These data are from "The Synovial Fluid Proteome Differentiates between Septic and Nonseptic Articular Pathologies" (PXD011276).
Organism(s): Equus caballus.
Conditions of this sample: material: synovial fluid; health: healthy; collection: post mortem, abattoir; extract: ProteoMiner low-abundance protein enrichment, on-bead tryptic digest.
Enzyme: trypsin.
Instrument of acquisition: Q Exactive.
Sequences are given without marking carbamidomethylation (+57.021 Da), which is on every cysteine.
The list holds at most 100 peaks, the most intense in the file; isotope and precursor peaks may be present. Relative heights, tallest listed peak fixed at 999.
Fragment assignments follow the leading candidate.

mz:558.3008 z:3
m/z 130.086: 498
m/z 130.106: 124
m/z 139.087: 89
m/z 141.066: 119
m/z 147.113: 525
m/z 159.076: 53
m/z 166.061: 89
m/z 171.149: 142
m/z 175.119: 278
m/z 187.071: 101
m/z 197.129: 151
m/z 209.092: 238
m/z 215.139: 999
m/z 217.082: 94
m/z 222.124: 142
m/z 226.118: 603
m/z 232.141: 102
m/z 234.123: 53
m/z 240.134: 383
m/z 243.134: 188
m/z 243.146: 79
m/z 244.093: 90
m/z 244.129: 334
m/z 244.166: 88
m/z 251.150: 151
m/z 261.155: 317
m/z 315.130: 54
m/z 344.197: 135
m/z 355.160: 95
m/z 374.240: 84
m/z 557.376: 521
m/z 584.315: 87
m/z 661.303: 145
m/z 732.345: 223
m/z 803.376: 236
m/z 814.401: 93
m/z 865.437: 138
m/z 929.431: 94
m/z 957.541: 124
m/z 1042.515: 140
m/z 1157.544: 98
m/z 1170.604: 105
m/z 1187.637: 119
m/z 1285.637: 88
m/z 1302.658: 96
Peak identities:
y1: 147.113
y2: 261.155
y3: 374.240
y8: 957.541
y10: 1187.637
y11: 1302.658
b2: 243.134
b10: 1170.604
y1-17: 130.086
y2-18: 243.146
y2-17: 244.129
y11-17: 1285.637
a2: 215.139
int(DT): 217.082
Rank 1: LEKDTEGLRQELNK
Assignment confidence: 99%
Formula: C70H121N21O26
Calculated mass: 1671.8792 Da
Error: +0.8 ppm
Intensity explained: 42%
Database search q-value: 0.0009
Source protein: Apolipoprotein A-I (APOA1, A0A9L0RR06)
Protein's organism: Equus caballus
Neutral mass: 1671.881 Da
Apparently also in the isolation window: ADQAANEWGR (2+), giving y1 175.119, b2 187.071, y2 232.141, b3 315.130, y5 661.303, y6 732.345, y7 803.376